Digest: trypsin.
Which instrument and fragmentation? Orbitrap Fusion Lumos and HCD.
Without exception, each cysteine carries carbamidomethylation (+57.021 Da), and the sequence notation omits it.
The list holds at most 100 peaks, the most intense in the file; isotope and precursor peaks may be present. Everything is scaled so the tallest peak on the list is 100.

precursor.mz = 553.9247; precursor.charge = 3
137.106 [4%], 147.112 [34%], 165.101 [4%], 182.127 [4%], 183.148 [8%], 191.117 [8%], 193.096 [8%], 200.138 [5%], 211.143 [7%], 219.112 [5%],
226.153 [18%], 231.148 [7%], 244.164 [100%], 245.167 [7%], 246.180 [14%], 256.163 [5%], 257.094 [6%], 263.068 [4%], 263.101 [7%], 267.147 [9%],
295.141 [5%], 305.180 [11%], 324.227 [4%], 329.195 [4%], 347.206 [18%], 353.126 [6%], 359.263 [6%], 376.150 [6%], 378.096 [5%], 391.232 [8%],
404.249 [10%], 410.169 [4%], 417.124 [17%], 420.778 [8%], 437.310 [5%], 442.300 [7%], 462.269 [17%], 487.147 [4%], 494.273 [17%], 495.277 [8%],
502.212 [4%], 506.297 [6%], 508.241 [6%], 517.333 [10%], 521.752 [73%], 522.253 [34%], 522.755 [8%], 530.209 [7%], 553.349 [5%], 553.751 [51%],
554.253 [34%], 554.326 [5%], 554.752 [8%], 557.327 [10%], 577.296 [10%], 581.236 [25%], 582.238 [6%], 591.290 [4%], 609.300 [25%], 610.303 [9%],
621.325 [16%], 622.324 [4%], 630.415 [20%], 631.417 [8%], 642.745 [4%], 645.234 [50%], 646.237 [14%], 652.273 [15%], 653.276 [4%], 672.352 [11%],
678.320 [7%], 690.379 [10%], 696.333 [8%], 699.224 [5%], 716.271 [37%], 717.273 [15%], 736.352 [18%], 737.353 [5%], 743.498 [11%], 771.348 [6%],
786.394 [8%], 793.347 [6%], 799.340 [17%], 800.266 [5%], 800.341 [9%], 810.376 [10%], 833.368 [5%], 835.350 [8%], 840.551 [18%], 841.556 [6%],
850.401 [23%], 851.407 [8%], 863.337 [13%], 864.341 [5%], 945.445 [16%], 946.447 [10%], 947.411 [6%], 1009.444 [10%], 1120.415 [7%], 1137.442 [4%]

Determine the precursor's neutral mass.
1658.752 Da, from (m/z − 1.00728) × 3.

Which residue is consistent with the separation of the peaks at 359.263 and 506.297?
Observed difference: 147.034. Matching residue: methionine (M) with oxidation. Residue mass: 147.035.

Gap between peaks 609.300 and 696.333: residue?
It works out to 87.033, which fits serine (S) (residue mass 87.032).

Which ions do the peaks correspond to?
147.112 y1 +K | 246.180 y2 +V | 359.263 y3 +L | 506.297 y4 +M(ox) | 621.325 y5 +D | 736.352 y6 +D | 200.138 b2 +KA | 347.206 b3 +F | 494.273 b4 +F | 609.300 b5 +D | 696.333 b6 +S | 810.376 b7 +N | 442.300 y4-64 | 557.327 y5-64 | 672.352 y6-64 | 786.394 y7-64 | 833.368 y7-17 | 947.411 y8-17 | 182.127 b2-18 | 329.195 b3-18 | 165.101 b3-18^2 | 591.290 b5-18 | 678.320 b6-18 | 793.347 b7-17 | 1137.442 b10-17 | 642.745 b11-17^2 | 376.150 internal-DM(ox)L | 378.096 internal-DDM(ox) | 410.169 internal-FFD | 495.277 b4 M+1 | 610.303 b5 M+1 | 622.324 y5 M+1 | 737.353 y6 M+1

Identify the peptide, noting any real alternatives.
KAFFDSNNDDM(ox)LVK
Match probability: 99%

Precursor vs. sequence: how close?
Error -5.3 ppm vs. calculated m/z 553.9276.

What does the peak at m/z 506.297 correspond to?
m/z 506.297 corresponds to y4, i.e. the last 4 residues (MLVK), charge 1+.

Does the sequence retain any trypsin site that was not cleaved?
Uncut after K1; total 1.